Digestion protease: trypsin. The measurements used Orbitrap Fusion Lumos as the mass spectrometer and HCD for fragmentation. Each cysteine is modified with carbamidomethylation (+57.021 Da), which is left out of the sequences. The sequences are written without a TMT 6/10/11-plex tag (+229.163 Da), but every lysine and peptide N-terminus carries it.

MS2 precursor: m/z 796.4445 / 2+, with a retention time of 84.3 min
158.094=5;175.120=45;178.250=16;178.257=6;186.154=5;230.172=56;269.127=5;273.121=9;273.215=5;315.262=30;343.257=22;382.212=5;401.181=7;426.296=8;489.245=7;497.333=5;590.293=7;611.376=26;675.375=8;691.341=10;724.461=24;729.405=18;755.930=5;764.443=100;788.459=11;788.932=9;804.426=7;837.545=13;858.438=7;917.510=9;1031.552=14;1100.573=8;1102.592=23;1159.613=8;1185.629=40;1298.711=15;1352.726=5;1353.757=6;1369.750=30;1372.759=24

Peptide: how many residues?
Residue count: 13.

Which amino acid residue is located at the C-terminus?
Arginine (R).

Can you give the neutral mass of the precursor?
It comes to 1590.874 Da, via (m/z − 1.00728) × 2.

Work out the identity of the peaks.
y1 +R at 175.120; y5 at 489.245; y6 +T at 590.293; y7 +T at 691.341; y8 +I at 804.426; y9 +L at 917.510; y10 +N at 1031.552; y11 +A at 1102.592; b1 +L at 343.257; b4 +M[Oxidation]AN at 675.375; b5 +L at 788.459; y1-NH3 at 158.094; y2-NH3 at 273.121; y4-NH3 at 401.181; y12-CH4SO at 1185.629; b2-CH4SO at 426.296; b3-CH4SO at 497.333; b4-CH4SO at 611.376; b5-CH4SO at 724.461; b6-CH4SO at 837.545; a1 at 315.262; precursor-CH4SO++ at 764.443; whole tag at 230.172

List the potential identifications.
#1 LM[Oxidation]ANLITTAGADR | almost certain, 99%

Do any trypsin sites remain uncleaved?
Zero.